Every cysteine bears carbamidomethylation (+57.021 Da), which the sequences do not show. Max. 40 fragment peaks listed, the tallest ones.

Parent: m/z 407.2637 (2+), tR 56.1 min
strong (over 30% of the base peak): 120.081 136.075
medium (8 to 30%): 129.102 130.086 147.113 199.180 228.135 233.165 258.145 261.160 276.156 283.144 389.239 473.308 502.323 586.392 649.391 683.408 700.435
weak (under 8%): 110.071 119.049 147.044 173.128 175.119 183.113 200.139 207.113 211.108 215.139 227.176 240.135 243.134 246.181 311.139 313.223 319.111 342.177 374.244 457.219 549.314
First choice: INLGGIVK
Conf.: firm, 99%
Other candidates: none close
Modifications: none
Calculated monoisotopic mass: 812.5120 Da
Error: +1.1 ppm
Intensity explained: 29%
Bond coverage: 5 of 7
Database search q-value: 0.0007
Order taken from the database: G4-I6
Assigned peaks: 147.113: y1 | 246.181: y2 | 473.308: y5 | 586.392: y6 | 700.435: y7 | 228.135: b2 | 129.102: y1-18 | 130.086: y1-17 | 683.408: y7-17 | 211.108: b2-17 | 200.139: a2 | 313.223: a3 | 342.177: int NLGG

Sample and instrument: Digestion was done with trypsin. Instrument of acquisition: Orbitrap Exploris 480.